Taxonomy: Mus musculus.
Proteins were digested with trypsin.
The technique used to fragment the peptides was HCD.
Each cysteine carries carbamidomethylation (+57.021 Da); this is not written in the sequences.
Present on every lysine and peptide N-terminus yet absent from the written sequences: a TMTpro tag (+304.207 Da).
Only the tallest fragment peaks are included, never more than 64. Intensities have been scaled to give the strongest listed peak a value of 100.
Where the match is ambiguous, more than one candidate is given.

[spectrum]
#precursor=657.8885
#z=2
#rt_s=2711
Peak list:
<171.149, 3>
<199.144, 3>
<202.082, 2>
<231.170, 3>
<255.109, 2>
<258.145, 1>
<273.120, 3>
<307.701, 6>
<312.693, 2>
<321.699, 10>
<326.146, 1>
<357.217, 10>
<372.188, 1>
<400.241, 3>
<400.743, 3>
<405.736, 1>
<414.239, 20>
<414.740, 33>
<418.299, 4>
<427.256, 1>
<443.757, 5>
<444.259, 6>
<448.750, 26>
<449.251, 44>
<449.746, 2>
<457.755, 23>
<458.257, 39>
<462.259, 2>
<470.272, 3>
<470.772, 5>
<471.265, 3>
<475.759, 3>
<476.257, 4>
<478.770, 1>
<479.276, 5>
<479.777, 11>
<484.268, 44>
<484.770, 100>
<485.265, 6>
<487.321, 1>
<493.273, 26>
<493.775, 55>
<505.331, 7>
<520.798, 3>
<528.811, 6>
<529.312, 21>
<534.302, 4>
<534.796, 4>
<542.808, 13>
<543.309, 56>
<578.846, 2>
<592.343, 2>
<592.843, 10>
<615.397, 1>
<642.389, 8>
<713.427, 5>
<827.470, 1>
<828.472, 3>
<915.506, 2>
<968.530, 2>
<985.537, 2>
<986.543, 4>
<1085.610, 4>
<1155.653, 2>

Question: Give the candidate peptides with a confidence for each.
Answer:
#1 LSHANSAVVL: 99%

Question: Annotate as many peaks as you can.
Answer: y(2) 231.170; int ANS-H2O 255.109; int SAV 258.145; int ANS 273.120; int SAVV 357.217; int NSAV 372.188; b(5)++ 414.239; b(1) 418.299; b(6)-H2O++ 448.750; b(6)++ 457.755; b(7)-H2O++ 484.268; b(2)-H2O 487.321; b(7)++ 493.273; b(2) 505.331; b(8)++ 542.808; b(9)++ 592.343; b(3) 642.389; b(4) 713.427; b(5) 827.470; b(7) 985.537

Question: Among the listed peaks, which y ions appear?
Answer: y2.

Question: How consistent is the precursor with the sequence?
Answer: The theoretical value, m/z 657.8887, yields a relative error of -0.3 ppm.